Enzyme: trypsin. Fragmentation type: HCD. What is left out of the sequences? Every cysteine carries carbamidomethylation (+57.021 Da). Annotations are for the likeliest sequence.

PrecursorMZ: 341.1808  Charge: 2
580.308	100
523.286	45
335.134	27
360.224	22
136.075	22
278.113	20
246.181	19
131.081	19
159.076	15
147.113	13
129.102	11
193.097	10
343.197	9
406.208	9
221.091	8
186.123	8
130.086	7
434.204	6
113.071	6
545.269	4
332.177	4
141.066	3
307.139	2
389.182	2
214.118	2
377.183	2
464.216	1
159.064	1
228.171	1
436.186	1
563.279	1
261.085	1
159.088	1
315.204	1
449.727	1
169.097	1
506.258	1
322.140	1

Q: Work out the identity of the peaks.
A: y1+ +K at 147.11 | y2+ +V at 246.18 | y3+ +N at 360.22 | y4+ +Y at 523.29 | y5+ +G at 580.31 | b2+ +TG at 159.08 | b3+ +Y at 322.14 | b4+ +N at 436.19 | y1-H2O+ at 129.10 | y1-NH3+ at 130.09 | y2-H2O+ at 228.17 | y3-NH3+ at 343.20 | y4-NH3+ at 506.26 | y5-NH3+ at 563.28 | b2-H2O+ at 141.07 | a2+ at 131.08 | parent-H2O++ at 332.18 | int NV-CO at 186.12 | int GY-CO at 193.10 | int NV at 214.12 | int GY at 221.09 | int YN at 278.11 | int GYN at 335.13 | int YNV at 377.18 | int GYNV at 434.20 | imm Y at 136.08

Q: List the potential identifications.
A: TGYNVK 99%